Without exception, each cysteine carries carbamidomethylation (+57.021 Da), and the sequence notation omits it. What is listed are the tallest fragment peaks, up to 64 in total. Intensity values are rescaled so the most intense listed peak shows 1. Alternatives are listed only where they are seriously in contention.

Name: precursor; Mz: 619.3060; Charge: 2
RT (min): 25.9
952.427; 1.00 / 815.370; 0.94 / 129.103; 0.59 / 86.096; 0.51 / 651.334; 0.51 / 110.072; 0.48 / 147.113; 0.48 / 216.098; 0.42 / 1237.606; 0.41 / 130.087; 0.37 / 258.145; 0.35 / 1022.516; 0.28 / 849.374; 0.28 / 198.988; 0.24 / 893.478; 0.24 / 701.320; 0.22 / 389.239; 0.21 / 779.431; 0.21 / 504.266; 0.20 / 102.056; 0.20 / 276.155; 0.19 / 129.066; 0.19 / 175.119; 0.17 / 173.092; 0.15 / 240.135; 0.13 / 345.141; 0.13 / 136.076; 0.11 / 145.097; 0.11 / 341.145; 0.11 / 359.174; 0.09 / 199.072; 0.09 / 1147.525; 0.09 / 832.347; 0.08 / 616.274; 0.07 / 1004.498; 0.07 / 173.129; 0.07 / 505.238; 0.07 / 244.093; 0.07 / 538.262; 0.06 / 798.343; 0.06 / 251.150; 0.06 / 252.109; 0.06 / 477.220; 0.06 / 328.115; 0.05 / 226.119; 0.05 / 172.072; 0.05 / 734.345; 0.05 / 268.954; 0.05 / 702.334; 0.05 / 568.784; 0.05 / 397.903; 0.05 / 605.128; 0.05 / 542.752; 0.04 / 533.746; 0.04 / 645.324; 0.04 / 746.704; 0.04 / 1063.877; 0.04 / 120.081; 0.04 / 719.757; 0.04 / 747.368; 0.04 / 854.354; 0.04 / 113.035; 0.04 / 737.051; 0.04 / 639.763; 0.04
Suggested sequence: TNENKFDIEK - almost certain, 99%
Elemental formula: C53H84N14O20
Precursor mass error: -1.0 ppm
Explained intensity: 54%
Cleavages seen: 9 of 9
Order taken from the database: none
Assignments: 147.113: y1 +K, 276.155: y2 +E, 389.239: y3 +I, 504.266: y4 +D, 651.334: y5 +F, 779.431: y6 +K, 893.478: y7 +N, 1022.516: y8 +E, 568.784: y9^2 +N, 216.098: b2 +TN, 345.141: b3 +E, 734.345: b6 +NKF, 849.374: b7 +D, 129.103: y1-H2O, 130.087: y1-NH3, 258.145: y2-H2O, 1004.498: y8-H2O, 199.072: b2-NH3, 328.115: b3-NH3, 832.347: b7-NH3, 1237.606: p, 244.093: internal-NE, 505.238: internal-NKFD, 86.096: imm(L/I), 102.056: imm(E), 120.081: imm(F)

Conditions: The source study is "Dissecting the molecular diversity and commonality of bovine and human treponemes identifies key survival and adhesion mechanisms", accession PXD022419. Recorded for this sample: organism: Treponema phagedenis; material: cell pellet. Protease for the digest: trypsin. The instrument in this experiment was Q Exactive.